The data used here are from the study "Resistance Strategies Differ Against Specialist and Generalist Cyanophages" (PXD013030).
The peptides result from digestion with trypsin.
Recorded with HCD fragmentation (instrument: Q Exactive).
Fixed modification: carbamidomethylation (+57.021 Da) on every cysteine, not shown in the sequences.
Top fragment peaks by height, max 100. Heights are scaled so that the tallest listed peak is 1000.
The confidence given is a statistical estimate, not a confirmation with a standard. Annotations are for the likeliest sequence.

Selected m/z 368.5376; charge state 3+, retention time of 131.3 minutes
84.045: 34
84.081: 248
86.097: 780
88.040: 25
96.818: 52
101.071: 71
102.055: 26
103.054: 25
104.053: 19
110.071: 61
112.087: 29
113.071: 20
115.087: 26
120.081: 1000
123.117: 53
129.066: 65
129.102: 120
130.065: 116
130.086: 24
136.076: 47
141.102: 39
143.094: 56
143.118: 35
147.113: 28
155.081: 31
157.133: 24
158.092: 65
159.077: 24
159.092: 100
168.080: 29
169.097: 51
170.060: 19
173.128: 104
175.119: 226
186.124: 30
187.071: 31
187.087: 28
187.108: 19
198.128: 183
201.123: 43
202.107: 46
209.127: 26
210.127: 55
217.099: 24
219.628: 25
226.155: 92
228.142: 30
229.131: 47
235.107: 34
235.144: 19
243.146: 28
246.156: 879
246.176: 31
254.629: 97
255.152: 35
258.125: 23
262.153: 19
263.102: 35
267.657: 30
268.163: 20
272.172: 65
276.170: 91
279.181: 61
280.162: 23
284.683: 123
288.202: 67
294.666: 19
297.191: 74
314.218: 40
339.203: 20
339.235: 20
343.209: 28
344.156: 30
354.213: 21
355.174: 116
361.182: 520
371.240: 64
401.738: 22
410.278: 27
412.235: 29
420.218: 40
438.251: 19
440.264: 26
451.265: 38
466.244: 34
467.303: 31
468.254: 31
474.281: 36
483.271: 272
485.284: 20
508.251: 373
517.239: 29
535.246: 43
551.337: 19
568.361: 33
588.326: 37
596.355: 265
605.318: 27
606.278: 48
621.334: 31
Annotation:
- 175.12: y1 +R
- 246.16: y2 +A
- 361.18: y3 +D
- 508.25: y4 +F
- 254.63: y4(2+)
- 621.33: y5 +L
- 226.16: b2 +KP
- 297.19: b3 +A
- 483.27: b4 +W
- 596.36: b5 +L
- 158.09: y1-NH3
- 229.13: y2-NH3
- 344.16: y3-NH3
- 209.13: b2-NH3
- 279.18: b3-H2O
- 280.16: b3-NH3
- 466.24: b4-NH3
- 568.36: a5
- 141.10: int PA-CO
- 159.08: int DA-CO
- 169.10: int PA
- 187.07: int DA
- 235.11: int FD-CO
- 258.13: int AW
- 263.10: int FD
- 355.17: int PAW
- 84.08: imm K-NH3
- 86.10: imm L/I
- 88.04: imm D
- 112.09: imm R-NH3
- 120.08: imm F
- 159.09: imm W
Leading candidate: KPAWLFDAR (99%)
Mods: none; Chemical formula: C53H78N14O12; Calculated monoisotopic mass: 1102.5924 Da; Bonds covered: 7 of 8; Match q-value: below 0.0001; Order not fixed by the main ion series: K1-P2